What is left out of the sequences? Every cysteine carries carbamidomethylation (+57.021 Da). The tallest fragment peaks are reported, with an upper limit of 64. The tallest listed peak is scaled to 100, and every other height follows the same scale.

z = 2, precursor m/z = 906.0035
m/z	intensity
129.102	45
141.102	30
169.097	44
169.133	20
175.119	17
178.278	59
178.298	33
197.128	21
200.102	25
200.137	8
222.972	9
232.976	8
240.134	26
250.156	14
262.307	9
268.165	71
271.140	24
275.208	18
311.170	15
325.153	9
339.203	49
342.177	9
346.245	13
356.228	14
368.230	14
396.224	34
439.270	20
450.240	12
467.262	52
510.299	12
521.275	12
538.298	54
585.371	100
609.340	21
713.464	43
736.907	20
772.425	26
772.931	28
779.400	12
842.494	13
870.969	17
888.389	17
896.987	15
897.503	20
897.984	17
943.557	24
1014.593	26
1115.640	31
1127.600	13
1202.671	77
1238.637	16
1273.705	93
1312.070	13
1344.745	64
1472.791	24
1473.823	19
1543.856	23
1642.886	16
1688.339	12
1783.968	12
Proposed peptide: APVAQAASTATEKPAAAKK - confident
Intensity explained: 73%
Bond coverage: 13 of 18
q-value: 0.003
Taxon: Mus musculus
Precursor neutral mass: 1809.992 Da
Cleavage: one end was not made by the enzyme
Identified fragments: 129.10 = y1-H2O, 141.10 = a2, 169.10 = b2, 169.13 = internal-PV-CO, 197.13 = internal-PV, 200.10 = internal-AQ, 240.13 = internal-PAA, 250.16 = b3-H2O, 268.17 = b3, 271.14 = internal-AQA, 275.21 = y2, 311.17 = internal-PAAA, 339.20 = b4, 342.18 = internal-AQAA, 346.25 = y3, 368.23 = internal-KPAA, 396.22 = internal-PVAQ, 467.26 = b5, 521.28 = b6-NH3, 538.30 = b6, 585.37 = y6, 609.34 = b7, 713.46 = y7, 736.91 = y15^2, 772.43 = y16^2, 772.93 = y16^2+i, 779.40 = b9-H2O, 943.56 = y9, 1014.59 = y10, 1115.64 = y11, 1202.67 = y12, 1273.71 = y13, 1344.75 = y14, 1543.86 = y16

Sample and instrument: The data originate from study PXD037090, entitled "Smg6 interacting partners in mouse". Sample species: Mus musculus. The sample: material: chromatoid body from testis; genotype: control (Smg6 floxed, Ngn3-Cre negative); extract: DDX4 immunoprecipitation (chromatoid body isolation). Digestion enzyme: trypsin. Instrument: LTQ Orbitrap Elite; fragmentation: HCD.